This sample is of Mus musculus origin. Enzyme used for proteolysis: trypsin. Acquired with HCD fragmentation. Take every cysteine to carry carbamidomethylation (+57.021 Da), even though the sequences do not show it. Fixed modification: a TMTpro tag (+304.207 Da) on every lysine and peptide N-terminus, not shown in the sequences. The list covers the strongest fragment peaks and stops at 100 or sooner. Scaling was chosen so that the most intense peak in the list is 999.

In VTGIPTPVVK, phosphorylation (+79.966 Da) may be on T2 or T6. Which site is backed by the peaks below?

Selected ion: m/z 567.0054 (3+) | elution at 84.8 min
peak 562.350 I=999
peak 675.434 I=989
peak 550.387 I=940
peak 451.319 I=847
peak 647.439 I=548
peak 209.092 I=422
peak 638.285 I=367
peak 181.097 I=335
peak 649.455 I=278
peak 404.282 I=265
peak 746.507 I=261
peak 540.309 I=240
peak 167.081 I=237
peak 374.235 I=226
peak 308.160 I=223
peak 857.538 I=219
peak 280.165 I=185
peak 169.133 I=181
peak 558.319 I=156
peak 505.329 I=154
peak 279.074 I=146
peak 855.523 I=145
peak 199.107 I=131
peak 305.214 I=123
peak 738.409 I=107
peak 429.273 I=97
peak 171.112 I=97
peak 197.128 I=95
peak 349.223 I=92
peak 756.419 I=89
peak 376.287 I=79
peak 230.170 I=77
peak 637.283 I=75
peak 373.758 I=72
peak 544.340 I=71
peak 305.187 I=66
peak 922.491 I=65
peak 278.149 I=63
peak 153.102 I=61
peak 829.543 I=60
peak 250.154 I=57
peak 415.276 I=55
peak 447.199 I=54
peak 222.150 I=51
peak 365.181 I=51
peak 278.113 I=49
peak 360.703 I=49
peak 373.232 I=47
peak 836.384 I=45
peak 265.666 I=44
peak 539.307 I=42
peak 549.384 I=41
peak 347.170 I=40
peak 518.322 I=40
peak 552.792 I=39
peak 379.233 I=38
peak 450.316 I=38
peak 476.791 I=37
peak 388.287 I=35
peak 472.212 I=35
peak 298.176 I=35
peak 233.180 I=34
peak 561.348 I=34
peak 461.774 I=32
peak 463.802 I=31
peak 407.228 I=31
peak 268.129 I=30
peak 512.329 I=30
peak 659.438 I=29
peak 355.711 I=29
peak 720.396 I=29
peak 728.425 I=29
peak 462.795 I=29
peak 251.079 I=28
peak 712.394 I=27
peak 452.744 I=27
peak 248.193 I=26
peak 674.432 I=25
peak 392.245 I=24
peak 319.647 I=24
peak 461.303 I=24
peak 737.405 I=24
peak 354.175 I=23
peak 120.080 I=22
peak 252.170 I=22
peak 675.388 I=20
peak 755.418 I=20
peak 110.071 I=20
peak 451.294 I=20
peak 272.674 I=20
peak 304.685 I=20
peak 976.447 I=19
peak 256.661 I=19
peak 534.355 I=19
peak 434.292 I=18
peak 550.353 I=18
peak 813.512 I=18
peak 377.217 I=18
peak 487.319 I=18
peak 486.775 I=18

The ion evidence from b2 at 505.329, b3 at 562.350 and b4 at 675.434 matches a modified T6 and not a modification on T2. The answer is T6, corresponding to VTGIPT(+79.97)PVVK.

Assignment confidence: 0.99
Ion assignments: 451.319 y1; 550.387 y2; 649.455 y3; 746.507 y4; 373.758 y4^2; 404.282 b1; 505.329 b2; 562.350 b3; 675.434 b4; 434.292 y1-NH3; 829.543 y5-H3PO4; 415.276 y5-H3PO4^2; 463.802 y6-H3PO4^2; 487.319 b2-H2O; 544.340 b3-H2O; 855.523 b6-H3PO4; 376.287 a1; 647.439 a4; 169.133 internal PV-CO; 171.112 internal GI; 197.128 internal PV; 251.079 internal PT(+79.97)-CO; 279.074 internal PT(+79.97); 305.214 cleaved tag